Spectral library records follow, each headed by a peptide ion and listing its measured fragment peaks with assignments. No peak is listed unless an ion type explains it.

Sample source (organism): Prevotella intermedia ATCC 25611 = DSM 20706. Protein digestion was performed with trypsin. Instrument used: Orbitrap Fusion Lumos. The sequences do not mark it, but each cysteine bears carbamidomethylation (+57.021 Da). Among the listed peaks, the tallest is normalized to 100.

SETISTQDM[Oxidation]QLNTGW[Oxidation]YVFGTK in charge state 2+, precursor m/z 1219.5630
129.102 = 5 = y1-H2O
147.113 = 10 = y1
187.144 = 10 = int. TI-CO
189.087 = 8 = a2
215.139 = 5 = int. TI
217.082 = 30 = b2
248.160 = 9 = y2
284.161 = 4 = int. TIS-H2O
300.119 = 47 = b3-H2O
302.171 = 6 = int. TIS
305.182 = 36 = y3
318.130 = 49 = b3
345.141 = 3 = int. TQD
391.128 = 11 = int. QDM[Oxidation]
403.219 = 5 = a4
413.203 = 19 = b4-H2O
431.214 = 6 = b4
432.173 = 6 = int. STQD
434.240 = 6 = y4-H2O
452.251 = 71 = y4
500.236 = 5 = b5-H2O
504.215 = 3 = int. DM[Oxidation]QL
518.246 = 4 = b5
551.319 = 27 = y5
714.383 = 17 = y6
862.378 = 4 = b8
898.446 = 100 = y7-H2O
916.455 = 6 = y7
955.468 = 11 = y8-H2O
973.478 = 25 = y8
1056.516 = 5 = y9-H2O
1074.526 = 21 = y9
1170.557 = 9 = y10-H2O
1171.551 = 9 = y10-NH3
1188.568 = 30 = y10
1283.638 = 3 = y11-H2O
1284.636 = 4 = y11-NH3
1301.652 = 15 = y11
1412.690 = 6 = y12-NH3
1429.711 = 5 = y12
1512.749 = 5 = y13-CH4SO
1576.745 = 3 = y13
1627.774 = 6 = y14-CH4SO
1691.774 = 5 = y14
Match confidence: high

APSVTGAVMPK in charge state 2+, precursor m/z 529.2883
84.081 = 7 = Imm-K-NH3
129.103 = 17 = y1-H2O
130.087 = 6 = y1-NH3
141.103 = 62 = a2
147.114 = 21 = y1
157.098 = 9 = int. PS-CO
159.114 = 15 = int. SV-CO
167.082 = 5 = int. PS-H2O
169.098 = 39 = b2
185.093 = 20 = int. PS
187.109 = 7 = int. SV
201.124 = 4 = int. VT
226.156 = 8 = y2-H2O
228.136 = 7 = a3
238.120 = 13 = b3-H2O
244.167 = 73 = y2
256.131 = 23 = b3
266.152 = 10 = int. PSV-H2O
284.163 = 8 = int. PSV
288.157 = 4 = int. SVT
327.204 = 11 = a4
329.184 = 10 = int. VTGA
337.190 = 12 = b4-H2O
355.200 = 7 = b4
375.209 = 26 = y3
385.211 = 4 = int. PSVT
436.242 = 13 = y9-H2O²⁺
474.278 = 6 = y4
484.768 = 4 = y10-H2O²⁺
493.774 = 74 = y10²⁺
602.338 = 37 = y6
683.376 = 4 = b8
703.386 = 79 = y7
802.455 = 32 = y8
889.488 = 100 = y9
986.539 = 10 = y10
Match confidence: very high

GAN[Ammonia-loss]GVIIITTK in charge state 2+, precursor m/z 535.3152
84.081 = 1 = Imm-K-NH3
86.097 = 5 = Imm-L/I
101.071 = 19 = a2
129.066 = 14 = b2
129.103 = 5 = y1-H2O
130.087 = 3 = y1-NH3
147.113 = 9 = y1
199.182 = 4 = int. II-CO
215.140 = 2 = int. IT
227.177 = 9 = int. II
230.152 = 3 = y2-H2O
248.162 = 15 = y2
254.115 = 3 = int. N[Ammonia-loss]GV
310.214 = 1 = int. IIT-H2O
325.153 = 5 = int. AN[Ammonia-loss]GV
328.225 = 2 = int. IIT
331.200 = 2 = y3-H2O
340.262 = 4 = int. III
349.210 = 38 = y3
354.180 = 94 = a5
365.149 = 1 = b5-NH3
367.200 = 6 = int. N[Ammonia-loss]GVI
382.175 = 15 = b5
441.310 = 3 = int. IIIT
444.285 = 3 = y4-H2O
462.296 = 26 = y4
467.264 = 12 = a6
495.260 = 9 = b6
557.370 = 2 = y5-H2O
575.380 = 39 = y5
580.349 = 3 = a7
608.344 = 5 = b7
670.454 = 3 = y6-H2O
688.465 = 100 = y6
844.557 = 2 = y8
941.573 = 19 = y9
Match confidence: high

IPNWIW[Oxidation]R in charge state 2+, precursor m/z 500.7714
86.096 = 83 = Imm-L/I
175.119 = 24 = y1
183.149 = 10 = a2
212.103 = 41 = int. PN
377.193 = 32 = y2
398.182 = 17 = int. PNW
435.716 = 17 = y6-NH3²⁺
444.230 = 100 = y6²⁺
490.278 = 31 = y3
676.357 = 55 = y4
773.372 = 10 = y5-NH3
790.399 = 91 = y5
887.452 = 59 = y6
Match confidence: high

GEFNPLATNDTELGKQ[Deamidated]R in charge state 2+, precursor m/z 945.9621
120.080 = 46 = Imm-F
159.076 = 7 = a2
175.119 = 15 = y1
183.149 = 22 = int. PL-CO
187.071 = 23 = b2
211.144 = 18 = int. PL
212.103 = 5 = int. NP
234.124 = 7 = int. FN-CO
262.118 = 37 = int. FN
282.181 = 15 = int. PLA
304.162 = 11 = y2
325.187 = 9 = int. NPL
334.140 = 15 = b3
431.157 = 5 = b4-NH3
448.183 = 9 = b4
489.278 = 20 = y4
528.209 = 13 = b5-NH3
545.237 = 8 = b5
602.362 = 19 = y5
612.300 = 4 = int. PLATND
617.308 = 8 = y11²⁺
641.293 = 8 = b6-NH3
658.321 = 4 = b6
712.329 = 7 = b7-NH3
713.369 = 6 = y13-H2O²⁺
713.867 = 12 = y13-NH3²⁺
722.375 = 40 = y13²⁺
722.877 = 42 = y13²⁺ iso1
729.356 = 7 = b7
731.406 = 8 = y6
770.887 = 5 = y14-NH3²⁺
779.396 = 4 = y14²⁺
779.896 = 5 = y14²⁺ iso1
832.452 = 47 = y7
937.456 = 7 = precursor-NH3²⁺
1044.496 = 5 = y9-NH3
1061.521 = 41 = y9
1144.558 = 7 = y10-H2O
1145.549 = 12 = y10-NH3
1162.568 = 100 = y10
1215.597 = 11 = y11-H2O
1216.585 = 14 = y11-NH3
1233.605 = 100 = y11
1346.690 = 24 = y12
1425.728 = 9 = y13-H2O
1426.724 = 15 = y13-NH3
1443.742 = 90 = y13
1557.782 = 6 = y14
1558.784 = 7 = y14 iso1
Match confidence: very high